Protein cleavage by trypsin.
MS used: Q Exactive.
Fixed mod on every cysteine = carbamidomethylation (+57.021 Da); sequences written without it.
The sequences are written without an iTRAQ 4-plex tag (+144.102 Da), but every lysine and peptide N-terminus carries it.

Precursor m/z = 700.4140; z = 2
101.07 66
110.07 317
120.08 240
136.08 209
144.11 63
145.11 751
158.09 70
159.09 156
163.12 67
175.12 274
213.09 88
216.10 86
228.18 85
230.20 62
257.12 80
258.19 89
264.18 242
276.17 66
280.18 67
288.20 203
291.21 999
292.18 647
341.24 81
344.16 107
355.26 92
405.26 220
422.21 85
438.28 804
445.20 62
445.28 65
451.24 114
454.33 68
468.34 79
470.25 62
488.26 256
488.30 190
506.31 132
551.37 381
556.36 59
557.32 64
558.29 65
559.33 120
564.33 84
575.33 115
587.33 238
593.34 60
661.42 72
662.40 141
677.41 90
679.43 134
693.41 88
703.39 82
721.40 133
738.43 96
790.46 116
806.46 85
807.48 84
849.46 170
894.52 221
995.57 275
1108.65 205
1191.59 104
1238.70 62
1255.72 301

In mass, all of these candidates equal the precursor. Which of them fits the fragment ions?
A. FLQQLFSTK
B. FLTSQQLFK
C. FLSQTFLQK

B, peptide FLTSQQLFK. Totals of matched b and y ions: 5 for A, 14 for B and 7 for C.

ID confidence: 0.99
Peak annotations: 101.07 (Q immonium) | 120.08 (F immonium) | 145.11 (intact tag) | 216.10 (int. SQ) | 257.12 (int. QQ) | 264.18 (a1) | 291.21 (y1) | 292.18 (b1) | 344.16 (int. SQQ) | 405.26 (b2) | 438.28 (y2) | 445.20 (int. TSQQ) | 488.30 (b3-18) | 506.31 (b3) | 551.37 (y3) | 575.33 (b4-18) | 593.34 (b4) | 661.42 (y4-18) | 662.40 (y4-17) | 679.43 (y4) | 693.41 (a5) | 703.39 (b5-18) | 721.40 (b5) | 790.46 (y5-17) | 807.48 (y5) | 849.46 (b6) | 894.52 (y6) | 995.57 (y7) | 1108.65 (y8)